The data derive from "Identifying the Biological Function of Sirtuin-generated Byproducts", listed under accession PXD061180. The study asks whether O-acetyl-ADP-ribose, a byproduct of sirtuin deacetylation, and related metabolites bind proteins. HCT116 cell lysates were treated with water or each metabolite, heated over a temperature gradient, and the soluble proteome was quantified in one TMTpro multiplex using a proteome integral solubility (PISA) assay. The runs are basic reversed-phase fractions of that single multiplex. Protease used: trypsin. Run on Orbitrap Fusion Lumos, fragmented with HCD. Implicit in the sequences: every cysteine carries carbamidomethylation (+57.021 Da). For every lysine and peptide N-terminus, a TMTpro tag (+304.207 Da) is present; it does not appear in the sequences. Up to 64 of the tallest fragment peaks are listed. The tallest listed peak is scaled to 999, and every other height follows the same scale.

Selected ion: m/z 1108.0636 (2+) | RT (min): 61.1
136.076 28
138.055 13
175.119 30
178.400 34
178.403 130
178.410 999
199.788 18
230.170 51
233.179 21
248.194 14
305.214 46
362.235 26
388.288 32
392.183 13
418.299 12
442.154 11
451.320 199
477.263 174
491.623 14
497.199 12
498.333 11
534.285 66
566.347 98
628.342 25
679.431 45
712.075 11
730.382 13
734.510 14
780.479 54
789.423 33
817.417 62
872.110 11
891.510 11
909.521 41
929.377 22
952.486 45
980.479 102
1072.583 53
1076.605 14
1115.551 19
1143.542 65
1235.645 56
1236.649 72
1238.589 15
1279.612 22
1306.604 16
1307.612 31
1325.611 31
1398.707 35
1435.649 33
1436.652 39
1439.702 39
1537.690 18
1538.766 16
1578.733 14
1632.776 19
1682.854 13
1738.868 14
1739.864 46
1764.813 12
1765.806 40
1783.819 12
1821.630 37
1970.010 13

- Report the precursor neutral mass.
  That works out to 2214.113 Da: (m/z − 1.00728) × 2.

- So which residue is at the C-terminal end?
  Lysine (K)

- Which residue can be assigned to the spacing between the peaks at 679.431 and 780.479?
  Gap: 101.048 | Match: threonine (T) | Residue mass: 101.048

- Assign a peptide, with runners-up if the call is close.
  GDGPWYYYETIDK (99%)

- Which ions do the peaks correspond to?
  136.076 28 imm Y
138.055 13 none
175.119 30 none
178.400 34 none
178.403 130 none
178.410 999 none
199.788 18 none
230.170 51 none
233.179 21 none
248.194 14 none
305.214 46 cleaved tag
362.235 26 b1
388.288 32 none
392.183 13 none
418.299 12 none
442.154 11 none
451.320 199 y1
477.263 174 b2
491.623 14 none
497.199 12 none
498.333 11 none
534.285 66 b3
566.347 98 y2
628.342 25 none
679.431 45 y3
712.075 11 none
730.382 13 none
734.510 14 none
780.479 54 y4
789.423 33 a5
817.417 62 b5
872.110 11 none
891.510 11 y5-H2O
909.521 41 y5
929.377 22 none
952.486 45 a6
980.479 102 b6
1072.583 53 y6
1076.605 14 none
1115.551 19 a7
1143.542 65 b7
1235.645 56 y7
1236.649 72 y7 isotope
1238.589 15 none
1279.612 22 none
1306.604 16 b8
1307.612 31 none
1325.611 31 none
1398.707 35 y8
1435.649 33 b9
1436.652 39 b9 isotope
1439.702 39 none
1537.690 18 none
1538.766 16 none
1578.733 14 none
1632.776 19 none
1682.854 13 none
1738.868 14 y11
1739.864 46 none
1764.813 12 b12
1765.806 40 none
1783.819 12 none
1821.630 37 none
1970.010 13 none

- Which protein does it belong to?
  NADH dehydrogenase [ubiquinone] 1 beta subcomplex subunit 5, mitochondrial (NDUFB5, O43674), residues 164 to 176.

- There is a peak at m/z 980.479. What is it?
  For m/z 980.479, the assignment is b6: the first 6 residues (GDGPWY), charge 1+.